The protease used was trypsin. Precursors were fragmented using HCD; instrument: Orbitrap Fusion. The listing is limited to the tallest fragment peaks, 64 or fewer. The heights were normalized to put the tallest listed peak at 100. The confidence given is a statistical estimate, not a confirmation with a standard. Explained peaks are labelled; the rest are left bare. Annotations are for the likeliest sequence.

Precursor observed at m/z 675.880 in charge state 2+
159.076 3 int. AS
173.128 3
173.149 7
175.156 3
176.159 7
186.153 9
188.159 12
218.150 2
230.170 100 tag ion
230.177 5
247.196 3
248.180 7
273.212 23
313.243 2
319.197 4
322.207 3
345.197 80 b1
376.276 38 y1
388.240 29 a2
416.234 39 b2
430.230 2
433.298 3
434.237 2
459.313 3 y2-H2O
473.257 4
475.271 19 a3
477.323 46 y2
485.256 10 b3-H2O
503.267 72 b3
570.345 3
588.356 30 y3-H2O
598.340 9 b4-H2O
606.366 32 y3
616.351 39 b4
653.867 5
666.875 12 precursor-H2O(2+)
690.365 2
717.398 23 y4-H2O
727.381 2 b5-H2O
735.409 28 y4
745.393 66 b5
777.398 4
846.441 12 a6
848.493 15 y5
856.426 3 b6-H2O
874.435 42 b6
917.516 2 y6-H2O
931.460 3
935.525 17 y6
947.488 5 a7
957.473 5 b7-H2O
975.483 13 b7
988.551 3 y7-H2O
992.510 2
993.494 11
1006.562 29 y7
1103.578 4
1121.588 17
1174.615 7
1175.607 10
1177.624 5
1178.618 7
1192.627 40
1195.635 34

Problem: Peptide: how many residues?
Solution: It has 8 residues.

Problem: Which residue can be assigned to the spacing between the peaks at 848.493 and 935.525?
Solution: Gap of 87.032 observed, consistent with residue mass 87.032 for serine (S).

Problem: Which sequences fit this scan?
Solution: (tmt)-DASLEETK(tmt) - very strong

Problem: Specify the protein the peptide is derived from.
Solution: E3 ubiquitin-protein ligase HUWE1 (Huwe1, P51593), residues 1810 to 1817; number of other genes with the same peptide: 1.

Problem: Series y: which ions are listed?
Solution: y1, y2, y3, y4, y5, y6 and y7.

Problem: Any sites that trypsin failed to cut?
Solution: No, none.